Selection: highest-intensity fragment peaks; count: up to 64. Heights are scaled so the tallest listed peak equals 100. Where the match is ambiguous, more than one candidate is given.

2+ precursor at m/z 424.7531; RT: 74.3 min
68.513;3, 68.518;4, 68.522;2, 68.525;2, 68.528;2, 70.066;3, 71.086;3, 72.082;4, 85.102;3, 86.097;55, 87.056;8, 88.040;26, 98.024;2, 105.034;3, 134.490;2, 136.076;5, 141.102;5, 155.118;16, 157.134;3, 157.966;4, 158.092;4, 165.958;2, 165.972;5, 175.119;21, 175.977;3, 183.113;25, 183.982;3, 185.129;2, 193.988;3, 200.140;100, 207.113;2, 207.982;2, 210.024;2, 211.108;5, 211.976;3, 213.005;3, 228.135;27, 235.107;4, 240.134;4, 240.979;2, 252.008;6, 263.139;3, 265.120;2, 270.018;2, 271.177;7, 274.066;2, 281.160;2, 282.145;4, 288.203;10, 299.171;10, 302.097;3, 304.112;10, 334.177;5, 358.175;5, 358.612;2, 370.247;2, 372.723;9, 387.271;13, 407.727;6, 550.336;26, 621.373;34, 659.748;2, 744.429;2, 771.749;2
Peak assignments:
m/z 175.119: y1
m/z 288.203: y2
m/z 387.271: y3
m/z 550.336: y4
m/z 621.373: y5
m/z 228.135: b2
m/z 299.171: b3
m/z 158.092: y1-NH3
m/z 370.247: y3-NH3
m/z 211.108: b2-NH3
m/z 281.160: b3-H2O
m/z 282.145: b3-NH3
m/z 87.056: a1
m/z 200.140: a2
m/z 271.177: a3
m/z 157.134: int LA-CO
m/z 185.129: int LA
m/z 207.113: int AY-CO
m/z 235.107: int AY
m/z 263.139: int YV
m/z 334.177: int AYV
m/z 72.082: immonium V
m/z 86.097: immonium L/I
m/z 136.076: immonium Y
Putative peptide: NLAYVLR
Reliability: 98%
Elemental formula: C39H65N11O10
Precursor error: +0.1 ppm
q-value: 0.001
Protein: Uncharacterized protein (CHLRE_06g254600v5, A0A2K3DM91)
Location: 290-296
Taxon: Chlamydomonas reinhardtii
Observed mass: 847.492 Da
Residues the ladder does not order: N1-L2

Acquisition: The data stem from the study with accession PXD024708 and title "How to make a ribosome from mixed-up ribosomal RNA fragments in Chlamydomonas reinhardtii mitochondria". The specimen is from Chlamydomonas reinhardtii. Cleaved with trypsin. These spectra were measured on Q Exactive.